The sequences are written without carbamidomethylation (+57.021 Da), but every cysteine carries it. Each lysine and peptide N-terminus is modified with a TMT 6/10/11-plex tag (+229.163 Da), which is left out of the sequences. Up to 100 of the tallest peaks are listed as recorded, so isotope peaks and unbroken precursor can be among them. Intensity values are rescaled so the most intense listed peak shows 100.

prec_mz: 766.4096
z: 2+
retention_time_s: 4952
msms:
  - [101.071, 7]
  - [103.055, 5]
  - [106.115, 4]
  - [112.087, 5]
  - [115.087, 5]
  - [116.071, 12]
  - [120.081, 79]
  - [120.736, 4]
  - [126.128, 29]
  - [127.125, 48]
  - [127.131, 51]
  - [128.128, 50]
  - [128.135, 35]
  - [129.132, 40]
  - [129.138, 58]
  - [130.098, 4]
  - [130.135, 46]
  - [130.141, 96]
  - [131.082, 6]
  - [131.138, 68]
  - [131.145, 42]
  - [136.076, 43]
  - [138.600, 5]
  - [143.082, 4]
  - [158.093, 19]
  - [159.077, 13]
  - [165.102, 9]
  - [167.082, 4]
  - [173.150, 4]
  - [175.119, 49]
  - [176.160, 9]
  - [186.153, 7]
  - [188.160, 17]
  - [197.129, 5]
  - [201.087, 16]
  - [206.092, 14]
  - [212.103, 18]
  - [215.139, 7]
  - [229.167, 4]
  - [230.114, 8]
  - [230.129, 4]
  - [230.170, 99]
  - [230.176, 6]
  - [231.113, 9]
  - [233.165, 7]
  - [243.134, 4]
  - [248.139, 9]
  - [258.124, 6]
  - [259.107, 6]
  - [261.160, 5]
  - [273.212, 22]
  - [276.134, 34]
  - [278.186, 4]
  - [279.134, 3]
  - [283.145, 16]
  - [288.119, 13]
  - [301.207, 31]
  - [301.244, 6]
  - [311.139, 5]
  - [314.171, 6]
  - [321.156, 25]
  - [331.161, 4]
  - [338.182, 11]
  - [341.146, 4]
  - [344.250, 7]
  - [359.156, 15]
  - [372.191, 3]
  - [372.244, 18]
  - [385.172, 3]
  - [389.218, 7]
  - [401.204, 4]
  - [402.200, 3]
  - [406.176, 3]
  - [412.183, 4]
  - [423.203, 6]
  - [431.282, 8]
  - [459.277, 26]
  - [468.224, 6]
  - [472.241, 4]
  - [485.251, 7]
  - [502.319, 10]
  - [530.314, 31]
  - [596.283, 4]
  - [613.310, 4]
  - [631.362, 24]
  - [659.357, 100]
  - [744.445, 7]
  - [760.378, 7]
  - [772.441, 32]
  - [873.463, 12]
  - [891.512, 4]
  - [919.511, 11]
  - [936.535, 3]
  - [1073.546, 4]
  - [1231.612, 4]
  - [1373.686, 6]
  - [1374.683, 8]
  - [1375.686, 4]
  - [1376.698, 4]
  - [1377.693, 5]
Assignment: AASAEIFQFYR (confidence 99%)
Chemical formula: C69[13C]4H107N16[15N]O19
Calculated mass: 1530.8034 Da
Mass error: +0.8 ppm
Bonds covered: 10 of 10
Protein's organism: Drosophila melanogaster
Residues the ladder does not order: none
Labelled peaks:
659.36 b5+
230.17 tag ion
130.14 reporter
120.08 imm F
131.14 reporter
129.14 reporter
127.13 reporter
128.13 reporter
175.12 y1+
127.13 reporter
130.14 reporter
136.08 imm Y
131.15 reporter
129.13 reporter
128.14 reporter
276.13 int FQ
772.44 b6+
530.31 b4+
301.21 b1+
126.13 reporter
459.28 b3+
321.16 y2-NH3+
631.36 a5+
273.21 a1+
158.09 y1-NH3+
372.24 b2+
212.10 int ASA-H2O
283.15 int FY-CO
201.09 int AE
359.16 int ASAE
288.12 int SAE
159.08 int AS
873.46 y6+
338.18 y2+
919.51 b7+
502.32 a4+
248.14 int FQ-CO
230.11 int ASA
431.28 a3+
344.25 a2+
744.45 a6+
101.07 imm Q
485.25 y3+
215.14 int EI-CO
389.22 int IFQ
760.38 y5+
233.17 int IF-CO
468.22 y3-NH3+
423.20 int FQF
314.17 int AEI
131.08 int AS-CO
112.09 imm R-NH3
261.16 int IF
311.14 int FY
613.31 y4+
243.13 int EI
1231.61 y10+
596.28 y4-NH3+
891.51 a7+
401.20 int SAEI
1073.55 y8+

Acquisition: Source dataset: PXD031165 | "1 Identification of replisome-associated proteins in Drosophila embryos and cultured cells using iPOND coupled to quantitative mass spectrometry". Taxon: Drosophila melanogaster. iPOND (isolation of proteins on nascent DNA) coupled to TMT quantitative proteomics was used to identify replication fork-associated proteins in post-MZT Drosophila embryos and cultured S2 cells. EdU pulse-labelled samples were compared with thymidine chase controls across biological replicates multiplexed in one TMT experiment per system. EdU pulse (about 10 min) or thymidine chase (30 min), formaldehyde fixation, click biotinylation, streptavidin capture; trypsin digestion, TMT10plex labelling, MudPIT LC-MS/MS on Exploris 480 (embryos) or Q Exactive HF (S2 cells), Proteome Discoverer search results. Enzyme used for proteolysis: trypsin. Fragmentation technique: HCD.